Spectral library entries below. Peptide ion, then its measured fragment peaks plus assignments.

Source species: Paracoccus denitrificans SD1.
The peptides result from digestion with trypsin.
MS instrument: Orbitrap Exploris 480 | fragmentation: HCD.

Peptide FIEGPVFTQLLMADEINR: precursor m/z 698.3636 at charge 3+
159.113(24)
169.134(108) "internal PV-CO"
175.090(21)
175.119(133) "y1"
197.129(58) "internal PV"
199.179(48)
212.103(55) "internal TQ-H2O"
215.139(24)
217.136(63)
230.114(100) "internal TQ"
231.113(76) "internal FT-H2O"
233.165(492) "a2"
249.123(21) "internal FT"
254.150(23) "internal GPV"
261.159(203) "b2"
272.134(29) "y2-NH3"
289.161(116) "y2"
337.187(83)
355.197(22)
365.182(28)
377.182(53) "internal FTQ"
383.193(58) "internal EGPV"
390.202(59) "b3"
402.246(105) "y3"
437.231(114)
446.237(28)
484.257(23)
490.263(22) "internal FTQL"
512.251(54)
513.274(51) "y4-H2O"
530.260(53)
531.288(274) "y4"
613.300(29)
615.349(28) "a6"
629.293(21) "y5-NH3"
630.327(26)
631.318(21)
643.345(156) "b6"
646.314(408) "y5"
649.363(56)
686.390(23) "internal PVFTQL"
717.351(660) "y6"
741.359(28)
743.407(27)
762.442(53)
790.416(106) "b7"
848.393(1000) "y7"
854.441(28)
872.445(47)
873.446(59) "b8-H2O"
891.466(52) "b8"
961.477(494) "y8"
985.531(23)
1001.516(94) "b9-H2O"
1002.503(23)
1019.516(264) "b9"
1074.559(196) "y9"
1132.609(136) "b10"
1133.599(89)
1169.518(22)
1202.622(30) "y10"
1245.684(23) "b11"
1303.663(47) "y11"
1450.719(30)
Confidence in the match: 99%

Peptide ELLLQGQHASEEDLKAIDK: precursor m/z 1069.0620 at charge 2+
215.139(97) "a2"
243.134(269) "b2"
262.139(153) "y2"
338.208(108) "b3-H2O"
356.217(422) "b3"
375.224(190) "y3"
441.306(49) "a4"
446.260(440) "y4"
451.290(45) "b4-H2O"
469.302(120) "b4"
574.356(156) "y5"
597.361(85) "b5"
654.382(48) "b6"
687.438(224) "y6"
726.348(43)
770.883(69) "y14++"
802.464(59) "y7"
826.405(99) "y15-NH3++"
834.912(87) "y15++"
867.953(51)
872.951(174) "b16-H2O++"
881.953(255) "b16++"
891.461(209) "y16++"
901.491(47) "b8-H2O"
919.497(174) "b8"
929.487(58) "b17-H2O++"
931.508(51) "y8"
938.493(161) "b17++"
947.995(154) "y17++"
987.005(65) "b18-H2O++"
990.538(167) "b9"
996.009(246) "b18++"
1004.547(56) "y18++"
1005.020(96)
1051.055(55)
1051.549(111)
1060.057(631) "parent-H2O++"
1060.556(1000) "y9"
1077.569(51) "b10"
1095.491(51)
1147.584(178) "y10"
1206.606(50) "b11"
1208.564(39)
1218.626(220) "y11"
1279.629(41)
1335.656(78) "b12"
1337.658(43) "y12-H2O"
1355.681(234) "y12"
1432.679(67) "b13-H2O"
1450.689(220) "b13"
1510.799(60)
1522.734(49) "y14-H2O"
1540.756(320) "y14"
1545.762(53) "b14-H2O"
1563.783(144)
1564.763(135)
1580.786(49)
1651.793(80) "y15-NH3"
1668.816(78) "y15"
1674.840(53) "b15-NH3"
1691.848(130) "b15"
1744.891(53) "b16-H2O"
1762.898(27) "b16"
1781.914(64) "y16"
Confidence in the match: 99%

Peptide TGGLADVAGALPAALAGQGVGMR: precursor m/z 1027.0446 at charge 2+
152.083(15)
175.119(57) "y1"
214.118(38) "internal GVG"
216.097(67) "b3"
228.134(15) "internal GGL"
286.141(14) "internal ADV"
299.171(23) "internal GGLA"
301.186(47) "a4"
329.182(42) "b4"
357.177(24) "internal GLAD"
363.180(35) "y3"
372.223(23) "a5"
382.207(34) "b5-H2O"
384.150(15)
400.219(56) "b5"
414.197(46)
469.241(39)
487.253(14) "a6"
497.236(111) "b6-H2O"
515.246(126) "b6"
519.270(31) "y5"
569.292(29)
586.313(46)
596.305(73) "b7-H2O"
598.313(13)
614.315(71) "b7"
661.809(13)
667.340(51) "b8-H2O"
685.352(54) "b8"
697.356(32)
704.350(50) "y7"
705.338(18)
712.371(26)
714.345(14)
724.363(42) "b9-H2O"
742.371(45) "b9"
752.371(26)
775.385(57) "y8"
785.412(14) "a10"
795.404(97) "b10-H2O"
809.435(24)
813.410(108) "b10"
888.475(48) "y9"
889.467(28)
898.491(15)
908.482(45) "b11-H2O"
926.493(54) "b11"
959.511(40) "y10"
1030.545(15) "y11"
1083.517(28)
1110.574(27) "y12-NH3"
1127.598(1000) "y12"
1217.670(43)
1218.664(76)
1219.671(79)
1240.685(244) "y13"
1253.589(35)
1311.720(110) "y14"
1352.657(31)
1368.741(348) "y15"
1439.779(385) "y16"
1538.853(74) "y17"
1653.868(81) "y18"
1724.904(28) "y19"
Confidence in the match: 99%